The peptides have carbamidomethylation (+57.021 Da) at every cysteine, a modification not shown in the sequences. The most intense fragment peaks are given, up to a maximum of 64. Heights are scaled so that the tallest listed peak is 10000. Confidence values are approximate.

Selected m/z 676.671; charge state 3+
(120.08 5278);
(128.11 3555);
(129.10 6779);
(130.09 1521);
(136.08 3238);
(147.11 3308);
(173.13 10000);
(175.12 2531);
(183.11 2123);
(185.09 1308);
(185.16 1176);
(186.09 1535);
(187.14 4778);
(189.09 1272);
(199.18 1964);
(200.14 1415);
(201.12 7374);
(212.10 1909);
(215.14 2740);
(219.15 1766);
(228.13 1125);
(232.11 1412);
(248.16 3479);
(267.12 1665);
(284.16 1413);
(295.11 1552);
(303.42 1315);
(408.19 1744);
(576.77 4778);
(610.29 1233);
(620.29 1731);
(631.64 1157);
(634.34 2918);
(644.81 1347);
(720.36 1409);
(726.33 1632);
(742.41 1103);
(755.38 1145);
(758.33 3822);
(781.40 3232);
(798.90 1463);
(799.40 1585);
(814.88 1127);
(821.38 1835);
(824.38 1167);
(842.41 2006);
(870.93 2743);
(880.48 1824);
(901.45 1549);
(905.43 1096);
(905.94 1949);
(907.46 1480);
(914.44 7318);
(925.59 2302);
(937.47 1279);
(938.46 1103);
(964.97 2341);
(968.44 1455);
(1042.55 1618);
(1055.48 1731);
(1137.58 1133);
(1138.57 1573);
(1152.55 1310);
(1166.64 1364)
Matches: {"VTSGSSNNDTGKVFGSLETK": "99%"}
PTMs: none; Theoretical neutral mass: 2026.9807 Da; Bonds covered: 13 of 19; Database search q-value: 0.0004; Peptide ends: one end was not made by the enzyme
Explained peaks:
120.08 → F immonium
129.10 → y1-H2O
130.09 → y1-NH3
147.11 → y1
173.13 → a2
183.11 → b2-H2O
189.09 → TS internal
201.12 → b2
248.16 → y2
634.34 → y6
726.33 → b15 2+
755.38 → y14 2+
781.40 → y7
798.90 → y15 2+
799.40 → y15 2+ M+1
842.41 → y16 2+
870.93 → y17 2+
880.48 → y8
905.43 → y18-H2O 2+
905.94 → y18-NH3 2+
914.44 → y18 2+
964.97 → y19 2+
1166.64 → y11

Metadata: The protein sample was treated with trypsin for digestion. These are HCD spectra.